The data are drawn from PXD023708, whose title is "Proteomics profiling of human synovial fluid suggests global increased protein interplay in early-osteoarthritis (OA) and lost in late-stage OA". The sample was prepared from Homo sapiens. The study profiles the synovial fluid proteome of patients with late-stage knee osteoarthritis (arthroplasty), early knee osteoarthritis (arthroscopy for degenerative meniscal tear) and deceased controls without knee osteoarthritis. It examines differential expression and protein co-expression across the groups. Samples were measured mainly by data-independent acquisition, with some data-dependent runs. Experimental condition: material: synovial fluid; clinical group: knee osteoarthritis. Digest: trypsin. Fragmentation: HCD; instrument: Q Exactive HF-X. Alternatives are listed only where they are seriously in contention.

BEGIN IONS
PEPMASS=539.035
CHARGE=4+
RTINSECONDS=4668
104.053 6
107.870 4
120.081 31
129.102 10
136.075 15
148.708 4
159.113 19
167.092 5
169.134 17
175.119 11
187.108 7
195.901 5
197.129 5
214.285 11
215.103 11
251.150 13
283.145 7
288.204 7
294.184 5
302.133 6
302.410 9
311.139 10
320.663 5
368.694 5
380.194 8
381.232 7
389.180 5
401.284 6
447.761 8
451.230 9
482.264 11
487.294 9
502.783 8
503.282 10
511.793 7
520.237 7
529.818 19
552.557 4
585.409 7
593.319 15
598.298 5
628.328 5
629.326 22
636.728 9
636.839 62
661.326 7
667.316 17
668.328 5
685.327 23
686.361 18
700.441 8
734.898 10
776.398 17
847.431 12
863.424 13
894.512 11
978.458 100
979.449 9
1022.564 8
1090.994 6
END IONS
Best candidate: LHEAFSPVSYQH[+57.0215]DLALLR
Probability: 0.90
Also possible: n/a
Molecular formula: C98H149N27O28
Explained intensity: 52%
Bond coverage: 15 of 17
Neutral mass: 2152.111 Da
Order not fixed by the main ion series: L1-H2, L14-A15
Peak labels: {"175.12": "y1", "288.20": "y2", "401.28": "y3", "585.41": "y5", "700.44": "y6", "894.51": "y7", "447.76": "y7++", "1022.56": "y8", "511.79": "y8++", "593.32": "y9++", "636.84": "y10++", "686.36": "y11++", "734.90": "y12++", "251.15": "b2", "380.19": "b3", "451.23": "b4", "598.30": "b5", "685.33": "b6", "502.78": "y8-H2O++", "503.28": "y8-NH3++", "628.33": "y10-NH3++", "667.32": "b6-H2O", "863.42": "b8-H2O", "159.11": "int(VS-CO)", "169.13": "int(PV-CO)", "187.11": "int(VS)", "197.13": "int(PV)", "120.08": "imm. F", "136.08": "imm. Y"}